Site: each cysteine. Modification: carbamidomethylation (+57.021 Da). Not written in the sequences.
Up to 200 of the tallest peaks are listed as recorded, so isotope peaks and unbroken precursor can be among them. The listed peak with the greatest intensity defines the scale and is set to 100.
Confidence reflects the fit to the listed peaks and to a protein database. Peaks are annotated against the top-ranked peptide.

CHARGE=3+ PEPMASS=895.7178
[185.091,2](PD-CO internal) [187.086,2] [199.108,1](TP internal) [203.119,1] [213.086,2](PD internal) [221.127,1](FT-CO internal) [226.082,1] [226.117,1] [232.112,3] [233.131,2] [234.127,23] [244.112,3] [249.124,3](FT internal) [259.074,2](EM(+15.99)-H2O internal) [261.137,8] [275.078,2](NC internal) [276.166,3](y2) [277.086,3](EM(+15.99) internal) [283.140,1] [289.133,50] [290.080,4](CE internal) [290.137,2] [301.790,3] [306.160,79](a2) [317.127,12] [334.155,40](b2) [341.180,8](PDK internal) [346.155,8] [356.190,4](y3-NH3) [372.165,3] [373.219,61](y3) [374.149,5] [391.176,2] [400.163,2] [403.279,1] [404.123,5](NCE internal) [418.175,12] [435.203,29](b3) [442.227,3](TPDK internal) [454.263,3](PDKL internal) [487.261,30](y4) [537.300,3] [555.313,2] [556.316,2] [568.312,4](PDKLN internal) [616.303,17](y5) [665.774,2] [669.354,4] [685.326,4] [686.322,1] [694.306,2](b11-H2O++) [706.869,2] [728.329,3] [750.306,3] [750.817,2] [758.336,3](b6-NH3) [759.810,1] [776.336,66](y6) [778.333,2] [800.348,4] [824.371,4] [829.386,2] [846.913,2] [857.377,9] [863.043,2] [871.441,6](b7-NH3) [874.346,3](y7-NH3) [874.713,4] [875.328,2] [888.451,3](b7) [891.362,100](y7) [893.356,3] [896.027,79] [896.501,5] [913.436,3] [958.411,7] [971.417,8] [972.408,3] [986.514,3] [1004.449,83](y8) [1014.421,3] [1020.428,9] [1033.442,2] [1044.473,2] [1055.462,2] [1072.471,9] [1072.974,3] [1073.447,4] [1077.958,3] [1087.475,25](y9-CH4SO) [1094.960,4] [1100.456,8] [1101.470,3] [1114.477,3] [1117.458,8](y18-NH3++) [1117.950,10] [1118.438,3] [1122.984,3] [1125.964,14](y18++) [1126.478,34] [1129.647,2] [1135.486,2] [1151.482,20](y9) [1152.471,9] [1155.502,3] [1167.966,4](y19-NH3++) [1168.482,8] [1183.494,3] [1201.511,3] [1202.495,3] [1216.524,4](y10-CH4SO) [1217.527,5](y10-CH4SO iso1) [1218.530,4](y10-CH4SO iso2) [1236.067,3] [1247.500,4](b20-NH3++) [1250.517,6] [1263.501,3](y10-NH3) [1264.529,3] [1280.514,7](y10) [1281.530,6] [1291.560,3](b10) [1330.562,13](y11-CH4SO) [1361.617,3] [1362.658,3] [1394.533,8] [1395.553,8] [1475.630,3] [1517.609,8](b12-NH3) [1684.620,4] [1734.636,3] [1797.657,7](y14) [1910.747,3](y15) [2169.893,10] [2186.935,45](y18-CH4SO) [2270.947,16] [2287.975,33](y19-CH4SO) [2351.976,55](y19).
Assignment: WFTPDKLNCENEM(+15.99)LDCENPTR
Match confidence: 99%
Modifications: oxidation on M13 | Chemical formula: C112H169N31O40S3 | Precursor mass error: +0.4 ppm | Bond coverage: 14 of 20 | Protein match: Multicopper oxidase (SMACR_03042, A0A8S8ZTW7) | Protein's organism: Sordaria macrospora | Order not shown by the fragments: W1-F2, P4-K6, N8-E10, T20-R21

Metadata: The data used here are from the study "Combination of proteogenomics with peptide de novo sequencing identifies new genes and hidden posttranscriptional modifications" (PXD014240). The sample was obtained from Sordaria macrospora. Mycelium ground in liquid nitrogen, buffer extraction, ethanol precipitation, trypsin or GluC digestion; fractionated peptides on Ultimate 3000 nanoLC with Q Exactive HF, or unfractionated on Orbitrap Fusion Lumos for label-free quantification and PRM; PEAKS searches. Experimental condition: strain: R19027 (wild type); genotype: wild type; genome: PRJNA391581; material: mycelium; time: 7 days; medium: BMM liquid medium; method: trypsin digestion, pH 8. Digestion protease: trypsin.